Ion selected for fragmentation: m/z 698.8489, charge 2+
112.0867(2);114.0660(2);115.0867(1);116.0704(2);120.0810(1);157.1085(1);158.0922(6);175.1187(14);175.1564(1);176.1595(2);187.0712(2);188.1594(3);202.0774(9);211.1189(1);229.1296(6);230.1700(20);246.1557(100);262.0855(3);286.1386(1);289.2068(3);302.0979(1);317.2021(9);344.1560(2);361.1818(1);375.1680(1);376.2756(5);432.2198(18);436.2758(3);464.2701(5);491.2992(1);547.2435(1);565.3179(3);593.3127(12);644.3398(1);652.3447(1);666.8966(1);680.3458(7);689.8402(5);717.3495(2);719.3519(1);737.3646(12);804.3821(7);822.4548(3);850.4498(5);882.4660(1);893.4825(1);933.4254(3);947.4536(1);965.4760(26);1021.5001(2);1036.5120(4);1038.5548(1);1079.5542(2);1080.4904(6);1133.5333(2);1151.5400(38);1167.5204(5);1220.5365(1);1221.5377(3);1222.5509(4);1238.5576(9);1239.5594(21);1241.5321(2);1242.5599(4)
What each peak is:
| m/z | ion |
|---|---|
| 175.1187 | y1 +R |
| 246.1557 | y2 +A |
| 361.1818 | y3 +D |
| 432.2198 | y4 +A |
| 547.2435 | y5 +D |
| 717.3495 | y7 +GL |
| 804.3821 | y8 +S |
| 933.4254 | y9 +E |
| 1080.4904 | y10 +F |
| 317.2021 | b1 +[TMT6plex]-S |
| 464.2701 | b2 +F |
| 593.3127 | b3 +E |
| 680.3458 | b4 +S |
| 737.3646 | b5 +G |
| 850.4498 | b6 +L |
| 965.4760 | b7 +D |
| 1036.5120 | b8 +A |
| 1151.5400 | b9 +D |
| 157.1085 | y1-H2O |
| 158.0922 | y1-NH3 |
| 229.1296 | y2-NH3 |
| 344.1560 | y3-NH3 |
| 719.3519 | b5-H2O |
| 1133.5333 | b9-H2O |
| 289.2068 | a1 |
| 436.2758 | a2 |
| 565.3179 | a3 |
| 652.3447 | a4 |
| 822.4548 | a6 |
| 689.8402 | parent-H2O^2+ |
| 187.0712 | int DA |
| 286.1386 | int GLD |
| 302.0979 | int DAD |
| 112.0867 | immonium R-NH3 |
| 120.0810 | immonium F |
| 230.1700 | cleaved tag |
Hits:
* [TMT6plex]-SFESGLDADAR | confident
Mods: a TMT 6/10/11-plex tag on the N-terminus; Error: -0.0 ppm; Matched intensity: 78%; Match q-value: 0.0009; Neutral mass: 1395.683 Da; Residues the ladder does not order: none

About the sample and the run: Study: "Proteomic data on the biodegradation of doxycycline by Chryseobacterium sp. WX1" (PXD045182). Organism of origin: Chryseobacterium sp. P567. Recorded for this sample: strain: WX1; material: cells; time: 24 h; medium: doxycycline degradation medium. The protein sample was treated with trypsin for digestion. The measurements used Orbitrap Exploris 480 as the mass spectrometer and HCD for fragmentation.